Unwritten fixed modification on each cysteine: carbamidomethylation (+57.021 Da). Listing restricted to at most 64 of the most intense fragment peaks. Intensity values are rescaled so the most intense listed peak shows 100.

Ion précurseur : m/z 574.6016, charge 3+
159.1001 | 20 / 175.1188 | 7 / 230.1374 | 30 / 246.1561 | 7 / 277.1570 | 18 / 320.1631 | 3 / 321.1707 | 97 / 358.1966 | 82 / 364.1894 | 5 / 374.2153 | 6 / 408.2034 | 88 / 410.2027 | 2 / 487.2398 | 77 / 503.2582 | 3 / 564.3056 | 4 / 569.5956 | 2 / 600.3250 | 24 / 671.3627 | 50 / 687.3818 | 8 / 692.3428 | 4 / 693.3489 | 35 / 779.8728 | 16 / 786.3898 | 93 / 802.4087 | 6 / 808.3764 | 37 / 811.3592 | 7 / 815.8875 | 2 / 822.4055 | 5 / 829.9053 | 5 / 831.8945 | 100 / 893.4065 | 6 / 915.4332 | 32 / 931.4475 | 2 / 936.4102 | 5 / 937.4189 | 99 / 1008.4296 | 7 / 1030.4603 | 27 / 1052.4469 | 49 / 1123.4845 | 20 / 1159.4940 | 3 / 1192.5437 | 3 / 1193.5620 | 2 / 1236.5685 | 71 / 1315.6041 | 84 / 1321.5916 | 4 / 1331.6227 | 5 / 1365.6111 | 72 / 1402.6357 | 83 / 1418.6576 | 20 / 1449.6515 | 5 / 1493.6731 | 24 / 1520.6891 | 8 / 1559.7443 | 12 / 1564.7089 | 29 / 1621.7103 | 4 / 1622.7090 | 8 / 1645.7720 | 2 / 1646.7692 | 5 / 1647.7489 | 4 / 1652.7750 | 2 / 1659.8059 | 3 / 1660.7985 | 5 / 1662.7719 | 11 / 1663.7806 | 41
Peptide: M(ox)RSREDEDALEQAR, almost certain
Modified residues: oxidation on M1 | Elemental formula: C66H112N24O28S | Precursor error: +1.8 ppm | Share of listed intensity explained: 83% | Bonds covered: 13 of 13 | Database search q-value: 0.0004 | Taxon: Homo sapiens | Stretches of unproven order: none
Peaks accounted for: 937.4189 [c7]; 321.1707 [c2]; 786.3898 [z7]; 408.2034 [c3]; 1315.6041 [z11]; 1402.6357 [z12]; 358.1966 [z3]; 487.2398 [z4]; 1365.6111 [c11]; 1236.5685 [c10]; 671.3627 [z6]; 1052.4469 [c8]; 808.3764 [c6]; 693.3489 [c5]; 915.4332 [z8]; 230.1374 [z2]; 1564.7089 [c13]; 1030.4603 [z9]; 1493.6731 [c12]; 600.3250 [z5]; 159.1001 [z1]; 1123.4845 [c9]; 1418.6576 [y12]; 779.8728 [z13++]; 1559.7443 [z13+H]; 687.3818 [y6]; 246.1561 [y2]; 175.1188 [y1]; 374.2153 [y3]; 802.4087 [y7]; 936.4102 [c7-H]; 1331.6227 [y11]; 692.3428 [c5-H]; 564.3056 [c4]; 1159.4940 [z10]; 503.2582 [y4]; 320.1631 [c2-H]; 931.4475 [y8]

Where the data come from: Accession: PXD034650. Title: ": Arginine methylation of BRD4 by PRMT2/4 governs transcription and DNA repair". This one is from Homo sapiens. Proteins were proteolysed with trypsin. MS/MS on Orbitrap Fusion Lumos, fragmentation by ETD.